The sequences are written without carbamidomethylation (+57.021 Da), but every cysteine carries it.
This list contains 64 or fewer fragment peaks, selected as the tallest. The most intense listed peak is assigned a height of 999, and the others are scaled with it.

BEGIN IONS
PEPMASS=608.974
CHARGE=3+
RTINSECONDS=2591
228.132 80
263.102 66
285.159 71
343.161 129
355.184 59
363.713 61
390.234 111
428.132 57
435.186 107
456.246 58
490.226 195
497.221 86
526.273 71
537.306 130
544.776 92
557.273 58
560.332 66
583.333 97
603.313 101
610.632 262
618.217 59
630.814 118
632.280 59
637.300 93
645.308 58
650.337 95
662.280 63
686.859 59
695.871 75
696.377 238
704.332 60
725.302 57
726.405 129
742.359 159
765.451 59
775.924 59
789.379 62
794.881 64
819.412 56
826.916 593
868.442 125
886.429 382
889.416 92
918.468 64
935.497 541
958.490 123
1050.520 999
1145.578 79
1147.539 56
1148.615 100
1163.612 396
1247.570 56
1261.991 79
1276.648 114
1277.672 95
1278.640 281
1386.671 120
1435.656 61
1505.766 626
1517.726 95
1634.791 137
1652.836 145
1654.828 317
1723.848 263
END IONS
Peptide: TAFDINLN(deam)GNNLFDKK, high, 99%
Chemical formula: C81H125N21O27
Theoretical neutral mass: 1823.9054 Da
Bonds covered: 10 of 15
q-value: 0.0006
Source protein: Iron complex outermembrane recepter protein (SAMN05444388_101631, A0A1M5H058)
Residues: 692-707
Protein's organism: Flavobacterium johnsoniae
Neutral mass: 1823.900 Da
Order taken from the database: G9-L12, D14-K16
Matched peaks: internal FD = 263.102; internal DIN = 343.161; y3 = 390.234; b4 = 435.186; internal DINL = 456.246; y4 = 537.306; y11-NH3++ = 630.814; y12-H2O++ = 686.859; y12++ = 695.871; y14++ = 826.916; y8-NH3 = 918.468; y8 = 935.497; y9 = 1050.520; y10-H2O = 1145.578; y10 = 1163.612; y11 = 1277.672; y13 = 1505.766; y14-H2O = 1634.791; y14 = 1652.836; y15 = 1723.848

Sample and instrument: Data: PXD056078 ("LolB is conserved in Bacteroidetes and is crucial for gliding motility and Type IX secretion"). The sample is from Flavobacterium johnsoniae. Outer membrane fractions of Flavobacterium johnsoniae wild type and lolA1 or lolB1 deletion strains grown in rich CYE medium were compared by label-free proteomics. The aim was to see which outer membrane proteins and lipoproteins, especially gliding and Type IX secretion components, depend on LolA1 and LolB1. Membranes pelleted by ultracentrifugation, inner membrane solubilized with N-lauroylsarcosine; FASP trypsin digestion; nanoElute2 60 min gradient, C18 25 cm column; timsTOF Pro PASEF; PEAKS label-free quantification. Peptides were generated by digestion with trypsin. Measurements were performed with timsTOF Pro as the instrument.